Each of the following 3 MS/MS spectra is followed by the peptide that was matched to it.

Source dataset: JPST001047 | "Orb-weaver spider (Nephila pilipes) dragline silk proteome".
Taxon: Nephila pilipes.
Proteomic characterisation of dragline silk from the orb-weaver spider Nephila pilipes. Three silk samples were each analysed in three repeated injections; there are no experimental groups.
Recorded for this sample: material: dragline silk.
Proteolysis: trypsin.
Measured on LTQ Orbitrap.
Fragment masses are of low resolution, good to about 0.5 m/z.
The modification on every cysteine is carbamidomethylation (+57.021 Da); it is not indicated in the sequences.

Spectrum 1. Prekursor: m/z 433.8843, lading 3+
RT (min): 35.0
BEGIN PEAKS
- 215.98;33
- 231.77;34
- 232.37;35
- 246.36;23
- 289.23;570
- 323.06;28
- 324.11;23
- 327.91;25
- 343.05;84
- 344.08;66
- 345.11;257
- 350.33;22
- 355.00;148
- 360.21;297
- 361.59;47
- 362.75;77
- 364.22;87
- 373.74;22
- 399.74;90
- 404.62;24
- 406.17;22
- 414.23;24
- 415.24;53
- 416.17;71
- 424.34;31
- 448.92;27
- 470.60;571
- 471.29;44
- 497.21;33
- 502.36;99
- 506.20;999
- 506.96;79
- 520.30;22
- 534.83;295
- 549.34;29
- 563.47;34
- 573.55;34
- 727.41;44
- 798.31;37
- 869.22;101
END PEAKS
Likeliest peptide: SSGPGGAAAAAAAAGGR
Confidence: confident
Molecular formula: C51H86N20O20; Order not fixed by the main ion series: S1-A10, G15-R17
Peak assignments:
289.23 → y3
360.21 → y4
502.36 → y6
573.55 → y7
727.41 → b10
364.22 → b10++
798.31 → b11
399.74 → b11++
470.60 → b13++
506.20 → b14++
414.23 → y5-NH3
534.83 → y14++ or b15++

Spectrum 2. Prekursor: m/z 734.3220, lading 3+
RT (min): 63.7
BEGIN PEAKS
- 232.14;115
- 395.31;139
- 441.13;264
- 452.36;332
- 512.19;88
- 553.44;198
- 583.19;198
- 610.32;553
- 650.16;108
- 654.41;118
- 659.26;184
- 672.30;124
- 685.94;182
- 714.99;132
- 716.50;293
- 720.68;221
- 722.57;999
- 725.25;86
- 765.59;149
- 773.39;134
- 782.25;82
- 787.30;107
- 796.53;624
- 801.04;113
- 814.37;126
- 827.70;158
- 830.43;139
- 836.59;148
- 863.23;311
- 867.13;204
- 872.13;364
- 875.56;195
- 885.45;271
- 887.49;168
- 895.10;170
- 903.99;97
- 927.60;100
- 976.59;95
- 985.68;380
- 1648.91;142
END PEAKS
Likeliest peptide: EGGSGAAAAAAAGEGGEGGYGTGYGR
Confidence: confident
Molecular formula: C89H133N29O37; Order not fixed by the main ion series: E1-A6, G13-E17, G25-R26
Peak assignments:
232.14 → y2
395.31 → y3
452.36 → y4
553.44 → y5
610.32 → y6
773.39 → y7
830.43 → y8
887.49 → y9
659.26 → y14++
765.59 → y17++
801.04 → y18++
836.59 → y19++
872.13 → y20++
672.30 → b9
814.37 → b11
885.45 → b12
714.99 → b19++
796.53 → b20++
1648.91 → b21
875.56 → b22++
903.99 → b23++
985.68 → b24++
827.70 → y19-H2O++
863.23 → y20-H2O++
654.41 → b9-H2O
895.10 → b23-H2O++
976.59 → b24-H2O++

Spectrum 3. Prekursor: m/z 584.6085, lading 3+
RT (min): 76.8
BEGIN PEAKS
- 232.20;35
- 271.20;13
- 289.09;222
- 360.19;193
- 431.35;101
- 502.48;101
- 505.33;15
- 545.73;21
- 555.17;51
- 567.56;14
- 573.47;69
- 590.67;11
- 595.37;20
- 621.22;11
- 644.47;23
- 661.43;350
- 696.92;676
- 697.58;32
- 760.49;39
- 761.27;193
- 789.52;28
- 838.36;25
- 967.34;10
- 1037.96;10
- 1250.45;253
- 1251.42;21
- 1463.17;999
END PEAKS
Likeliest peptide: GYGPGYGGEGAAAAAAAAGGR
Confidence: fairly confident
Molecular formula: C74H110N24O26; Order not fixed by the main ion series: G1-Y6, G7-E9, G10-A13
Peak assignments:
232.20 → y2
289.09 → y3
360.19 → y4
431.35 → y5
502.48 → y6
573.47 → y7
644.47 → y8
595.37 → b6
838.36 → b9
1250.45 → b15
696.92 → b17++
761.27 → b19++
789.52 → b20++
271.20 → y3-H2O
545.73 → b13-H2O++
1251.42 → b15 isotope